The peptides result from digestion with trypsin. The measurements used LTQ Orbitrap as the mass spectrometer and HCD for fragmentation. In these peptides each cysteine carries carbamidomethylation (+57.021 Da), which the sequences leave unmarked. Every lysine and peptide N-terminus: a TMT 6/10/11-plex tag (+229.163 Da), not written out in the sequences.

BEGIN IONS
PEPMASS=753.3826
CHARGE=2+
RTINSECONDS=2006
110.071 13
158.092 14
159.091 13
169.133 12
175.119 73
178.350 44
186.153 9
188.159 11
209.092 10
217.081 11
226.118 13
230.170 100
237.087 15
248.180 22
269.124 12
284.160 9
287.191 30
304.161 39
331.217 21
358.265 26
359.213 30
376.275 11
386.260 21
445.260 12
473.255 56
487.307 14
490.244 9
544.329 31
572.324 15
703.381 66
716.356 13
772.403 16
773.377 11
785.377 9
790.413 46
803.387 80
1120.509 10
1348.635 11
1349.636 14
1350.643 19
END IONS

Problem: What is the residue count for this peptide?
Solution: 12 residues in total.

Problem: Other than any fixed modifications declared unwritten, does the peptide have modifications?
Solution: No modification to report.

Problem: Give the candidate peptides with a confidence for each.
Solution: GVTTDSPVSEER [firm]

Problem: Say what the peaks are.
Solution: y1+ (175.119); y2+ (304.161); y6+ (716.356); y7+ (803.387); y10+ (1120.509); b1+ (287.191); b2+ (386.260); b3+ (487.307); b5+ (703.381); b6+ (790.413); y1-NH3+ (158.092); y7-H2O+ (785.377); b6-H2O+ (772.403); a2+ (358.265); int. TD (217.081); int. SPV (284.160); tag ion (230.170)